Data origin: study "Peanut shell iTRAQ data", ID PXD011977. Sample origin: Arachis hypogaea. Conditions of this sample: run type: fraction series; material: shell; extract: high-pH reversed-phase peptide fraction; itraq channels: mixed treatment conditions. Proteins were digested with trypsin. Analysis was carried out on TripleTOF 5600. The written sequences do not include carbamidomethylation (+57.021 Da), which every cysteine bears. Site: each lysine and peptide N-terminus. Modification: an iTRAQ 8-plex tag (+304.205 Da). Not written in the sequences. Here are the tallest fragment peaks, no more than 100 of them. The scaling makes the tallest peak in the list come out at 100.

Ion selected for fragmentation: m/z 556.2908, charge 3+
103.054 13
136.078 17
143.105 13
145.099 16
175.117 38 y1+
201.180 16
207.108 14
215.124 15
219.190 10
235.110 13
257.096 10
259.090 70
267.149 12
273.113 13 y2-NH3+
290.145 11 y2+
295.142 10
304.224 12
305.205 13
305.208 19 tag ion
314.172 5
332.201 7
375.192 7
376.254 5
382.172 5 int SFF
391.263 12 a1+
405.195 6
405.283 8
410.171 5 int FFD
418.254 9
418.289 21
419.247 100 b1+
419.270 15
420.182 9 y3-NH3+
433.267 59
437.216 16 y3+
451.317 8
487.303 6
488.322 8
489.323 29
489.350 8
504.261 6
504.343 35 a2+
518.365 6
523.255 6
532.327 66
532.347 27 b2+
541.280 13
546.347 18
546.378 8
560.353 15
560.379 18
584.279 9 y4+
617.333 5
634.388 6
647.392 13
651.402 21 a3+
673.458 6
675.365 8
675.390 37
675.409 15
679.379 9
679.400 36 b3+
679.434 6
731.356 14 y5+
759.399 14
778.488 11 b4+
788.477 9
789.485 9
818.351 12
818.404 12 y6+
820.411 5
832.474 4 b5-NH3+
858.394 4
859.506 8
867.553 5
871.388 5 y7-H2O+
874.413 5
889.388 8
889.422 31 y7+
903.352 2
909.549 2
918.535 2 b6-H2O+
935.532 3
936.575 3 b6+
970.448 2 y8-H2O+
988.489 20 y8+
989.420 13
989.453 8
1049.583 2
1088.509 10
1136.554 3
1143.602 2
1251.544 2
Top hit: NLFVASFFFDR (prob. 99%)
Error: -18.9 ppm
Matched intensity: 35%
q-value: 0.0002
Residues whose order the peaks leave open: none